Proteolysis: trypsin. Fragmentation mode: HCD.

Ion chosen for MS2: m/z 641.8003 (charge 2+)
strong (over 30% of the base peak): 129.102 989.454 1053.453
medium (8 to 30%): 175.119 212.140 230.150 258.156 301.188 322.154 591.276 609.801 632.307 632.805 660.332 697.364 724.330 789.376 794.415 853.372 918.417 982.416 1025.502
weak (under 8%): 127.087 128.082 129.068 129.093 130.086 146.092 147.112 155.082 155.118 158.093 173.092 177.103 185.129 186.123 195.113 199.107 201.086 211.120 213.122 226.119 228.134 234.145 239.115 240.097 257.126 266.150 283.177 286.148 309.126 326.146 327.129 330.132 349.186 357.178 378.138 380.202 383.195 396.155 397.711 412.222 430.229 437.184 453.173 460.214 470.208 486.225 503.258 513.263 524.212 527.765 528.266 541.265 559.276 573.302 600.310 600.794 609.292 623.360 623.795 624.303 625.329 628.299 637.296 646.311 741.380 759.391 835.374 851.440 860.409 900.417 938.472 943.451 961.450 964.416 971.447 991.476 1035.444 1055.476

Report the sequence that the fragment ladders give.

The 2+ precursor ion, m/z 641.8003, has neutral mass 1281.586 Da.

y series, C-terminal end first, starting from the mass of water plus a proton (19.018):
y1 175.119: +156.101 = R
y2 322.154: +147.035 = M(+15.99)
y3 437.184: +115.030 = D
y4 524.212: +87.028 = S
y5 637.296: +113.084 = L/I
y6 724.330: +87.034 = S
y7 853.372: +129.042 = E
y8 982.416: +129.044 = E
y9 1053.453: +71.037 = A
What remains between the final y ion and the whole peptide (MH+)? 229.14 = tentatively K + T, order unknown

b ladder (N-terminus first), start = proton (1.007):
b2 230.150: +229.143 = tentatively K + T, order unknown
b3 301.188: +71.038 = A
b4 430.229: +129.041 = E
b5 559.276: +129.047 = E
b6 646.311: +87.035 = S
b7 759.391: +113.080 = L/I
b9 961.450: +202.059 = tentatively A + M, or C + V, or D + S, order unknown
Remainder from the last b ion to MH+ minus water: 303.13 = tentatively M(+15.99) + R, order unknown

Partial sequence: [229.143 Da]AEESLSDM(+15.99)R. Leu and Ile weigh the same, so both are written L.

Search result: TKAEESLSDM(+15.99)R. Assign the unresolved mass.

TK accounts for the 229.143 gap (calc. 229.143).
The peptide's calculated mass is 1281.587 Da.

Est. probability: 99%
Explained peaks:
| m/z | ion |
|---|---|
| 158.093 | y(1)-NH3 |
| 175.119 | y(1) |
| 212.140 | b(2)-H2O |
| 213.122 | b(2)-NH3 |
| 230.150 | b(2) |
| 258.156 | y(2)-CH4SO |
| 283.177 | b(3)-H2O |
| 301.188 | b(3) |
| 322.154 | y(2) |
| 330.132 | internal AEE |
| 380.202 | b(7) 2+ |
| 412.222 | b(4)-H2O |
| 430.229 | b(4) |
| 437.184 | y(3) |
| 460.214 | y(4)-CH4SO |
| 524.212 | y(4) |
| 541.265 | b(5)-H2O |
| 559.276 | b(5) |
| 573.302 | y(5)-CH4SO |
| 591.276 | y(10) 2+ |
| 609.801 | precursor-CH4SO 2+ |
| 628.299 | b(6)-H2O |
| 637.296 | y(5) |
| 646.311 | b(6) |
| 660.332 | y(6)-CH4SO |
| 724.330 | y(6) |
| 741.380 | b(7)-H2O |
| 759.391 | b(7) |
| 789.376 | y(7)-CH4SO |
| 853.372 | y(7) |
| 918.417 | y(8)-CH4SO |
| 961.450 | b(9) |
| 982.416 | y(8) |
| 989.454 | y(9)-CH4SO |
| 1035.444 | y(9)-H2O |
| 1053.453 | y(9) |